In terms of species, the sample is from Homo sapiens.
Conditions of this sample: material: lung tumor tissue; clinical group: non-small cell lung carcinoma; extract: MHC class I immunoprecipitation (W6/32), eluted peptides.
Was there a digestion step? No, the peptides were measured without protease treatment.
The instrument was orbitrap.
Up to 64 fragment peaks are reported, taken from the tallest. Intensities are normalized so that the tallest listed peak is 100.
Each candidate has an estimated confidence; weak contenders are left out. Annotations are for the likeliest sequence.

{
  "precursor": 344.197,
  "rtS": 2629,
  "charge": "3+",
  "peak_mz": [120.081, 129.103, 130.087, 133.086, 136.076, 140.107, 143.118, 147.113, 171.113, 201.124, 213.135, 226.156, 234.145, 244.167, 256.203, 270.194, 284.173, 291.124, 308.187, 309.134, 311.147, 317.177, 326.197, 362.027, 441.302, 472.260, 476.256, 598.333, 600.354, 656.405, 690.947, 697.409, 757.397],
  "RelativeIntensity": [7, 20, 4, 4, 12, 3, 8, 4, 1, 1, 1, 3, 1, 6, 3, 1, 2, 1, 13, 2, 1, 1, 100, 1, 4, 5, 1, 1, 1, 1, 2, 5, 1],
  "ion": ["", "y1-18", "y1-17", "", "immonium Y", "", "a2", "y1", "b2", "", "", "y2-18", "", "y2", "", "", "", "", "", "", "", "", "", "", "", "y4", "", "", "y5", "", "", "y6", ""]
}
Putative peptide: GLYPKPMPK
Confidence in the match: 0.99
Modified residues: none
Elemental formula: C49H79N11O11S
Monoisotopic mass: 1029.5681 Da
Explained intensity: 31%
Backbone bonds with an ion: 6 of 8
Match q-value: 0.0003
Protein match: tRNA-uridine aminocarboxypropyltransferase 2 (DTWD2, Q8NBA8)
Location: 273-281